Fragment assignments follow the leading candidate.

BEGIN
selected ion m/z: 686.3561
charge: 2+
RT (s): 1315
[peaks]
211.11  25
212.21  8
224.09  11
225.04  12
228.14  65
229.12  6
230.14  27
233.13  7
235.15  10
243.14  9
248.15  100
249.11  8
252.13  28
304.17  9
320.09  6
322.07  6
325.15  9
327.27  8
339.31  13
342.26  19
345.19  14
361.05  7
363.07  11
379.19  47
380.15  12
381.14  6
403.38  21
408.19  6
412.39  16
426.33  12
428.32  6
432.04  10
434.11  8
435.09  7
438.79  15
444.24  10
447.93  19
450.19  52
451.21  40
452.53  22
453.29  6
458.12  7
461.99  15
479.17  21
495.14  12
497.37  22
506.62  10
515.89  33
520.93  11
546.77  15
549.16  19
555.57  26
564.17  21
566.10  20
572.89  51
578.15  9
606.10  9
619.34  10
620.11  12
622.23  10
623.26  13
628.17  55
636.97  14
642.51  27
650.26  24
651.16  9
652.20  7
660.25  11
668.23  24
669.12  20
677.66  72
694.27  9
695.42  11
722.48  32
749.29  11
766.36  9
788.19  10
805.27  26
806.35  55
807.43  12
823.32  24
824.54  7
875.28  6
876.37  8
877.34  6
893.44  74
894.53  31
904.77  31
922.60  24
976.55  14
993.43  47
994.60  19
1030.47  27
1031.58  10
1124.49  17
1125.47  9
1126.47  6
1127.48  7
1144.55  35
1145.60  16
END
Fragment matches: 248.15 -> y2 +TK | 379.19 -> y3 +M | 450.19 -> y4 +A | 650.26 -> y6 +TV | 749.29 -> y7 +V | 806.35 -> y8 +G | 893.44 -> y9 +S | 1030.47 -> y10 +H | 515.89 -> y10^2+ | 1144.55 -> y11 +N | 572.89 -> y11^2+ | 636.97 -> y12^2+ +Q | 228.14 -> b2 +VQ | 342.26 -> b3 +N | 479.17 -> b4 +H | 566.10 -> b5 +S | 623.26 -> b6 +G | 722.48 -> b7 +V | 823.32 -> b8 +T | 993.43 -> b10 +VA | 1124.49 -> b11 +M | 230.14 -> y2-H2O | 876.37 -> y9-NH3 | 1127.48 -> y11-NH3 | 211.11 -> b2-NH3 | 325.15 -> b3-NH3 | 805.27 -> b8-H2O | 549.16 -> b5-NH3 or y5 | 677.66 -> parent-H2O^2+ | 380.15 -> y3 iso1 | 651.16 -> y6 iso1 | 807.43 -> y8 iso1 | 894.53 -> y9 iso1 | 994.60 -> b10 iso1 | 1031.58 -> y10 iso1 | 1125.47 -> b11 iso1 | 1145.60 -> y11 iso1
Best hit: VQNHSGVTVAMTK
Confidence: 99%
PTMs: none
Monoisotopic mass: 1370.6976 Da
Precursor error: +0.0 ppm
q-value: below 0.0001
Protein's organism: Bacillus subtilis

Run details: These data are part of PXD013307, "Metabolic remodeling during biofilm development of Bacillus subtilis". Sample: Bacillus subtilis subsp. subtilis NCIB 3610 = ATCC 6051 = DSM 10. Sample conditions: strain: NCIB 3610; material: pellicle biofilm cells; time: 28 h. The sample was digested using trypsin. Peptide fragmentation: HCD. The fragment scans are low resolution (about ±0.5 m/z).